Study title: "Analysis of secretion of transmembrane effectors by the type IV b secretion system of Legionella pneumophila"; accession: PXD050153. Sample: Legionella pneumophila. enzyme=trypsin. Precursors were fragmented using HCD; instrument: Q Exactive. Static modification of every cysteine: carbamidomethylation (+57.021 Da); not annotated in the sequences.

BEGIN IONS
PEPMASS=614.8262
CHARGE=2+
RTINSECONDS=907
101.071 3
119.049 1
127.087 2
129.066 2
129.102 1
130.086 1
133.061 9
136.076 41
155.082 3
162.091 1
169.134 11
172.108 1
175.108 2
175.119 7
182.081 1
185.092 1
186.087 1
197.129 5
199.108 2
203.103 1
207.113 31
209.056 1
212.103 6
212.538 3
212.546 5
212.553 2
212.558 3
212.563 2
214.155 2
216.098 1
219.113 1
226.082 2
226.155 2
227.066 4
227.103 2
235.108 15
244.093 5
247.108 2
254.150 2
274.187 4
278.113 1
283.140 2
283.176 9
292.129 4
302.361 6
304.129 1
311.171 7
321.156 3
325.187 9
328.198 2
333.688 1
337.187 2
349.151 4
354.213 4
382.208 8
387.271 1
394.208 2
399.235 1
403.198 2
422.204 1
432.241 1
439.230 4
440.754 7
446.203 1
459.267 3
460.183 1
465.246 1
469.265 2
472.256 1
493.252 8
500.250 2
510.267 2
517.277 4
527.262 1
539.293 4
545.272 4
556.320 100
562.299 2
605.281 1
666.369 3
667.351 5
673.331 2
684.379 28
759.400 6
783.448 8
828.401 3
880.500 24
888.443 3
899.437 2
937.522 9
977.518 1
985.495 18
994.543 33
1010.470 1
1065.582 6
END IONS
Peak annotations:
175.119 → y1 +R
274.187 → y2 +V
459.267 → y4 +GQ
556.320 → y5 +P
684.379 → y6 +Q
783.448 → y7 +V
880.500 → y8 +P
440.754 → y8^2+
937.522 → y9 +G
469.265 → y9^2+
994.543 → y10 +G
1065.582 → y11 +A
235.108 → b2 +YA
292.129 → b3 +G
349.151 → b4 +G
446.203 → b5 +P
545.272 → b6 +V
673.331 → b7 +Q
539.293 → y5-NH3
667.351 → y6-NH3
432.241 → y8-NH3^2+
977.518 → y10-NH3
527.262 → b6-H2O
207.113 → a2
321.156 → a4
517.277 → a6
127.087 → internal GP-CO
129.066 → internal AG
155.082 → internal GP
169.134 → internal PV-CO
186.087 → internal GQ
197.129 → internal PV
212.103 → internal GGP
254.150 → internal GPV
283.140 → internal QPG
311.171 → internal GGPV
325.187 → internal PVQ
382.208 → internal GPVQ
101.071 → imm. Q
136.076 → imm. Y
Potential peptides:
  YAGGPVQPGQVR 99%
Elemental formula: C54H85N17O16
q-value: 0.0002
Neutral mass: 1227.638 Da
Peptide ends: one end was not made by the enzyme